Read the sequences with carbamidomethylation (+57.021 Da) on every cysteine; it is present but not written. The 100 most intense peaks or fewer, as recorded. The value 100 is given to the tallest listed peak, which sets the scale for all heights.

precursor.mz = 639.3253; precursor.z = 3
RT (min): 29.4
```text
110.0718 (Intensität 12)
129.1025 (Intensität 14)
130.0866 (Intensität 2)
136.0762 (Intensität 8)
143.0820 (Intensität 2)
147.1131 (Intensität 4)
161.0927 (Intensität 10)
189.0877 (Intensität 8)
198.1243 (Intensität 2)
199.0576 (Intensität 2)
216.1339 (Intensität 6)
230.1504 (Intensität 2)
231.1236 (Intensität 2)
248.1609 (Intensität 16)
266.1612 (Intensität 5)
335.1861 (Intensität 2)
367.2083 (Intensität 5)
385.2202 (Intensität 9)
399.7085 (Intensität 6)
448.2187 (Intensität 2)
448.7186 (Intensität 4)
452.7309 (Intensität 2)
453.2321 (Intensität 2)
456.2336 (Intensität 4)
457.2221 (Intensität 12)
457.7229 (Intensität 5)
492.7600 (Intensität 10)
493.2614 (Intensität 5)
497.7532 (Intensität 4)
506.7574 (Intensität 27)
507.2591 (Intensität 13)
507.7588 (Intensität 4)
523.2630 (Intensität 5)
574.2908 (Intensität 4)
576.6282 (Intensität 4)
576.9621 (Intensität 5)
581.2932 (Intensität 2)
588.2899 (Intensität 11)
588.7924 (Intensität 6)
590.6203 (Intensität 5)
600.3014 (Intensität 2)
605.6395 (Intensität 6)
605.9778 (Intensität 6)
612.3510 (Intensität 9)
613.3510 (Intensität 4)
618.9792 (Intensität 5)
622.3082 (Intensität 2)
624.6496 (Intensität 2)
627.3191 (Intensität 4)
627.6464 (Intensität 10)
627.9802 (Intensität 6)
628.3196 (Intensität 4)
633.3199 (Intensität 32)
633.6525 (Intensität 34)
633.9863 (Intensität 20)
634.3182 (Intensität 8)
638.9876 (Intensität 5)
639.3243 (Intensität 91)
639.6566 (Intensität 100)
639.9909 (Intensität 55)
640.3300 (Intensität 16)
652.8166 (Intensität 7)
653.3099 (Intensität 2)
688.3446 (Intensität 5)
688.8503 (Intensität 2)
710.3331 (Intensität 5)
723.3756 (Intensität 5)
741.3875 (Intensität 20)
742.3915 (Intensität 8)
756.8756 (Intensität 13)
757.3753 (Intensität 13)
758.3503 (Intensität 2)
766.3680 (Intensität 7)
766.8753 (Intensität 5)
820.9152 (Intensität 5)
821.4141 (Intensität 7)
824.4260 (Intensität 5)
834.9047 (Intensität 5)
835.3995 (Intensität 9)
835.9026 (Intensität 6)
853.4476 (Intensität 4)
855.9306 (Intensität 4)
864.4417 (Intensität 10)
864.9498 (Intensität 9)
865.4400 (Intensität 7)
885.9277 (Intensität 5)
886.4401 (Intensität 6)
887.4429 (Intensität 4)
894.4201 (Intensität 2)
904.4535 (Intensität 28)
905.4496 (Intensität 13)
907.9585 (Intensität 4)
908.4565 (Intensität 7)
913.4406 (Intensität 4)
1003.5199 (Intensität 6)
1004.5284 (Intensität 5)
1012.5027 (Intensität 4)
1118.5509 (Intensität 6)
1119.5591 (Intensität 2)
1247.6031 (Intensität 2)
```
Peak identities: y1 at 147.1131; y2 at 248.1609; y3 at 385.2202; y5 at 612.3510; y6 at 741.3875; y7 at 904.4535; y7++ at 452.7309; y8 at 1003.5199; y9 at 1118.5509; y10 at 1247.6031; y11++ at 688.3446; y12++ at 756.8756; y13++ at 820.9152; y14++ at 864.4417; y14+++ at 576.6282; y15++ at 907.9585; y15+++ at 605.6395; b2 at 189.0877; b6++ at 335.1861; b7++ at 399.7085; b8 at 913.4406; b8++ at 457.2221; b9 at 1012.5027; b9++ at 506.7574; b10++ at 588.2899; b11++ at 652.8166; b13++ at 766.3680; b14++ at 834.9047; y1-H2O at 129.1025; y1-NH3 at 130.0866; y2-H2O at 230.1504; y3-H2O at 367.2083; y6-H2O at 723.3756; y7-H2O at 886.4401; y14-NH3++ at 855.9306; b5-H2O at 523.2630; b8-H2O++ at 448.2187; b9-H2O++ at 497.7532; a2 at 161.0927; p-H2O+++ at 633.3199; p+++ at 639.3243; internal-SK-H2O at 198.1243; internal-SK at 216.1339; internal-KH at 266.1612; H immonium at 110.0718; Y immonium at 136.0762; y7++ 13C at 453.2321; b8++ 13C at 457.7229; b9++ 13C at 507.2591; b9++ 13C2 at 507.7588; y14+++ 13C at 576.9621; b10++ 13C at 588.7924; y15+++ 13C at 605.9778; y5 13C at 613.3510; p-H2O+++ 13C at 633.6525; p-H2O+++ 13C2 at 633.9863; p-H2O+++ 13C3 at 634.3182; p+++ 13C at 639.6566; p+++ 13C2 at 639.9909; p+++ 13C3 at 640.3300; y11++ 13C at 688.8503; y6 13C at 742.3915; y12++ 13C at 757.3753; b13++ 13C at 766.8753; y13++ 13C at 821.4141; b14++ 13C at 835.3995; b14++ 13C2 at 835.9026; y14++ 13C at 864.9498; y7-H2O 13C at 887.4429; y7 13C at 905.4496; y15++ 13C at 908.4565; y8 13C at 1004.5284; y9 13C at 1119.5591
Top candidate: TSSKHKEDVYENLHTK - 99%
Modifications: none; Error: +5.5 ppm; Bond coverage: 14 of 15; Source protein: Tyrosine-protein phosphatase non-receptor type 6 (PTPN6, P29350); Organism: Homo sapiens; Neutral mass: 1914.954 Da

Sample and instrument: The sample under study is from Homo sapiens. The peptides come from proteins digested with trypsin. Precursors were fragmented using HCD.